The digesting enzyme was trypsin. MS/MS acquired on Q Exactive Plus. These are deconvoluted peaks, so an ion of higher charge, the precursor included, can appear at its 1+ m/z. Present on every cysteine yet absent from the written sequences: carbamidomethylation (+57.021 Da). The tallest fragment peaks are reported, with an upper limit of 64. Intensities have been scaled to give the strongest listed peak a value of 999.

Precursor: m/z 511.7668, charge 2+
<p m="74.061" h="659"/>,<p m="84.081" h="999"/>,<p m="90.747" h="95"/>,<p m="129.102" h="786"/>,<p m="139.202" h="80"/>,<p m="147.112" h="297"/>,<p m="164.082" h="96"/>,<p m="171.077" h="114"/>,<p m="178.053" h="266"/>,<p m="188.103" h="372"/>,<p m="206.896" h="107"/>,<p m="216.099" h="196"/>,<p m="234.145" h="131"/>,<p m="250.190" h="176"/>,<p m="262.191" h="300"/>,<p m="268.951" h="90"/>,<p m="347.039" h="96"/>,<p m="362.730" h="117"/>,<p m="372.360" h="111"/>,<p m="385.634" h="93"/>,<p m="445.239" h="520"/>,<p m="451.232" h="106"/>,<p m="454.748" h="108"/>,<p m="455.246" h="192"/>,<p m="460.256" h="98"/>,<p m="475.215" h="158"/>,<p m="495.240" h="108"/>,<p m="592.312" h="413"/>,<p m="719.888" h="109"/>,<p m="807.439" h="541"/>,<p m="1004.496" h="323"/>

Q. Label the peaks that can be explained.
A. 74.061 [imm(T)], 84.081 [imm(K-NH3)], 129.102 [y1-H2O], 147.112 [y1], 188.103 [a2], 216.099 [b2], 234.145 [y2], 445.239 [y4], 454.748 [y8(2+)], 460.256 [internal SKFP], 592.312 [y5], 807.439 [y7]

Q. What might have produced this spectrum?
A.
- NTSKFPNSK, high, 99%

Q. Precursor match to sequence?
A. The error is -0.2 ppm relative to the theoretical m/z of 511.7669.

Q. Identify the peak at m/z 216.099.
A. Ion: b2. m/z: 216.099. Corresponds to the first 2 residues (NT), charge 1+.

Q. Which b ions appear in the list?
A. b2.